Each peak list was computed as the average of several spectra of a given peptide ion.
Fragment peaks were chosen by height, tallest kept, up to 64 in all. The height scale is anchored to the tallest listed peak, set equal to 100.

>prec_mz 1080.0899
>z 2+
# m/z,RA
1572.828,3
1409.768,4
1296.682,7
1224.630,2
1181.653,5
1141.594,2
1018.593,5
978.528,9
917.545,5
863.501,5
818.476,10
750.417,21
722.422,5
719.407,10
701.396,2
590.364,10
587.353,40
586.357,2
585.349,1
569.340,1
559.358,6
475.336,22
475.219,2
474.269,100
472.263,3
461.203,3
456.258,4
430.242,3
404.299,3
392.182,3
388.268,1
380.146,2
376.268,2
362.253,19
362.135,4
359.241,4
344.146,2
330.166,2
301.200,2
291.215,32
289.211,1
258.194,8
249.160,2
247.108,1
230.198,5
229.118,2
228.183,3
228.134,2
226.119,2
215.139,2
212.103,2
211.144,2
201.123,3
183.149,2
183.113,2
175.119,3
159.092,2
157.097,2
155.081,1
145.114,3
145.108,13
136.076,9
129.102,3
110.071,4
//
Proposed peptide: [iTRAQ4plex]-LTDIYIDYTVVEDLAK[iTRAQ4plex] - 0.99
Modifications: an iTRAQ 4-plex tag on the N-terminus and an iTRAQ 4-plex tag on K16 | Elemental formula: C94[13C]6H159N19[15N]2O31 | Calculated mass: 2158.1653 Da | Cleavages seen: 15 of 15 | From protein: Adenosine deaminase (ADA, Q8IJA9) | Position in protein: 99-114 | Species: Plasmodium falciparum
Peak labels: y1+ (291.22); y2+ (362.25); y3+ (475.34); y4+ (590.36); y5+ (719.41); y6+ (818.48); y7+ (917.55); y8+ (1018.59); y9+ (1181.65); y10+ (1296.68); y11+ (1409.77); y12+ (1572.83); b1+ (258.19); b2+ (359.24); b3+ (474.27); b4+ (587.35); b5+ (750.42); b6+ (863.50); b7+ (978.53); b8+ (1141.59); y5-H2O+ (701.40); b3-H2O+ (456.26); b4-H2O+ (569.34); b9-H2O+ (1224.63); a1+ (230.20); a4+ (559.36); a5+ (722.42); int TV-H2O (183.11); int TV (201.12); int DI (229.12); int TDI (330.17); int VED (344.15); int DYT-H2O (362.14); int DYT (380.15); int DIY (392.18); Imm-Y (136.08); tag ion (145.11)

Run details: Taxon: Plasmodium falciparum. Ions fragmented via HCD.